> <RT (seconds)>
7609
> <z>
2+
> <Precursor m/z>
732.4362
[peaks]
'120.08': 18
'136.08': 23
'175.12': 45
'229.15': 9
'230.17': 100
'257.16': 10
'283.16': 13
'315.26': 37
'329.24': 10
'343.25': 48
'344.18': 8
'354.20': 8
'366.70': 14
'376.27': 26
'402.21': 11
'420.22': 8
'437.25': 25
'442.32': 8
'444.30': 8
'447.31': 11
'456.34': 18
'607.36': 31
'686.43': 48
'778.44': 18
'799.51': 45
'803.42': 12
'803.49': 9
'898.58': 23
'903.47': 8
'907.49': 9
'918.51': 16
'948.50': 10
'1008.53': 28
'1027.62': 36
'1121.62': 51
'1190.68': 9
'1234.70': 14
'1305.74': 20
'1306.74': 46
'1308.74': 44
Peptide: (tmt)-IITEIVEYVR
Certainty: confident, 99%
PTMs: a TMT 6/10/11-plex tag on the N-terminus; Elemental formula: C65[13C]4H115N14[15N]O19; Share of listed intensity explained: 63%; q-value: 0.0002; Protein's organism: Drosophila melanogaster; Observed mass: 1462.858 Da
Labelled peaks:
Y immonium 136.08
y(1) 175.12
tag ion 230.17
y(2)-NH3 257.16
a(1) 315.26
b(1) 343.25
internal ITE 344.18
y(3)-NH3 420.22
y(3) 437.25
b(2) 456.34
b(4) 686.43
y(6) 778.44
b(5) 799.51
b(6) 898.58
y(7) 907.49
y(8) 1008.53
b(7) 1027.62
y(9) 1121.62
b(8) 1190.68

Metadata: organism=Drosophila melanogaster. Sample details: run type: fraction series; strain: w1118; material: thorax (skeletal muscle), male; mixed conditions: age 1 week and 8 weeks; fraction: 1. The protease used was trypsin. Instrument: Orbitrap Fusion (fragmentation by HCD).